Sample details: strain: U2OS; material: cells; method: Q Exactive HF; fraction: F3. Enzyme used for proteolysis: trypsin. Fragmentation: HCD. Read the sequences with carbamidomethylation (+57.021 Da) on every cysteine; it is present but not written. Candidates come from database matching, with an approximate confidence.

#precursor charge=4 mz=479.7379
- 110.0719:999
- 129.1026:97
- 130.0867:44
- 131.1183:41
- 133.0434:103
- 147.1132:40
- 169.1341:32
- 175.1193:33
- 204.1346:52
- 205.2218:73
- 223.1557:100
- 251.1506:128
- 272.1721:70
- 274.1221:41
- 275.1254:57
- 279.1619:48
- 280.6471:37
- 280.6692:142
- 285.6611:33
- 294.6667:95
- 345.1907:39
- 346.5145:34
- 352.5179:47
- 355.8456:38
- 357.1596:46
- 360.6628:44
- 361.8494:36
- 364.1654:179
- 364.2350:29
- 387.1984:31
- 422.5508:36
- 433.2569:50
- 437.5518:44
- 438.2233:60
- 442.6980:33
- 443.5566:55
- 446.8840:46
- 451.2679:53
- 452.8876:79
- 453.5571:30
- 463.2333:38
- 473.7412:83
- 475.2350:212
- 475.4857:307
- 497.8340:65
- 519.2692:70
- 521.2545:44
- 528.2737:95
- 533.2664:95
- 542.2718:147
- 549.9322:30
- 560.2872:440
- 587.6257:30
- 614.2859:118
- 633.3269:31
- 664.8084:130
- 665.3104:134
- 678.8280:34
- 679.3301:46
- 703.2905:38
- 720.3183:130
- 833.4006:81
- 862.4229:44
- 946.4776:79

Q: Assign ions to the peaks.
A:
m/z 147.11: y1
m/z 204.13: y2
m/z 364.17: y3
m/z 463.23: y4
m/z 560.29: y5
m/z 280.65: y5++
m/z 720.32: y6
m/z 360.66: y6++
m/z 833.40: y7
m/z 521.25: y9++
m/z 614.29: y11++
m/z 664.81: y12++
m/z 251.15: b2
m/z 364.24: b3
m/z 451.27: b4
m/z 294.67: b5++
m/z 345.19: b6++
m/z 438.22: b8++
m/z 946.48: b9
m/z 473.74: b9++
m/z 542.27: b10++
m/z 361.85: b10+++
m/z 678.83: b12++
m/z 452.89: b12+++
m/z 129.10: y1-H2O
m/z 130.09: y1-NH3
m/z 703.29: y6-NH3
m/z 433.26: b4-H2O
m/z 285.66: b5-H2O++
m/z 533.27: b10-H2O++
m/z 223.16: a2
m/z 475.24: precursor-H2O++++
m/z 475.49: precursor-NH3++++
m/z 274.12: internal-LC
m/z 357.16: internal-CPV
m/z 110.07: imm(H)
m/z 133.04: imm(C(cam))
m/z 665.31: y12++ isotope
m/z 679.33: b12++ isotope

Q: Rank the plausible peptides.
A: HLISHTGEAHLCPVCGK
Estimated probability: 99%

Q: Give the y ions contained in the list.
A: y1, y2, y3, y4, y5, y6, y7, y9, y11 and y12.